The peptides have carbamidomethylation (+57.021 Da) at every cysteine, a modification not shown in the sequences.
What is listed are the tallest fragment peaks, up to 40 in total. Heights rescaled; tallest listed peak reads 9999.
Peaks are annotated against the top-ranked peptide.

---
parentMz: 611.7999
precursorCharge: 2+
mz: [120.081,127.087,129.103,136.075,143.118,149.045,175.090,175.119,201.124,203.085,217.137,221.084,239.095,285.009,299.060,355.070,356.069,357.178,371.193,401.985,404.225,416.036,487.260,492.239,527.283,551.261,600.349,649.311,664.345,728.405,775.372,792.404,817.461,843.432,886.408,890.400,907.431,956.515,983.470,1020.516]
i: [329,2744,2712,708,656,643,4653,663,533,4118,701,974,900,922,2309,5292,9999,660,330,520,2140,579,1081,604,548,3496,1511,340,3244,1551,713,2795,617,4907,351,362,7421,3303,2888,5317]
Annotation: 175.119 = y1 +R; 404.225 = y4 +GTA; 551.261 = y5 +M[Oxidation]; 664.345 = y6 +L; 792.404 = y7 +Q; 907.431 = y8 +D; 1020.516 = y9 +L; 203.085 = b2 +AM; 487.260 = y5-CH4SO; 600.349 = y6-CH4SO; 728.405 = y7-CH4SO; 775.372 = y7-NH3; 843.432 = y8-CH4SO; 890.400 = y8-NH3; 956.515 = y9-CH4SO; 175.090 = a2; 357.178 = LDQ internal
Top hit: AMLDQLM[Oxidation]GTAR (confidence 99%)
PTMs: oxidation on M7
Formula: C49H87N15O17S2
Matched intensity: 57%
Bonds covered: 7 of 10
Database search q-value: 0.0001
Neutral mass: 1221.585 Da
Residues the ladder does not order: A1-M2, G8-A10

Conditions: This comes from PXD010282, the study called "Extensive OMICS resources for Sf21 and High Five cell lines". The study's record names Spodoptera frugiperda and Trichoplusia ni. Sample details: strain: High Five; material: cells; extract: tryptic peptides, high pH reversed-phase prefractionated; method: MaxQuant Andromeda peak list, HCD FTMS. The digest was prepared with trypsin. These are deconvoluted peaks, so an ion of higher charge, the precursor included, can appear at its 1+ m/z.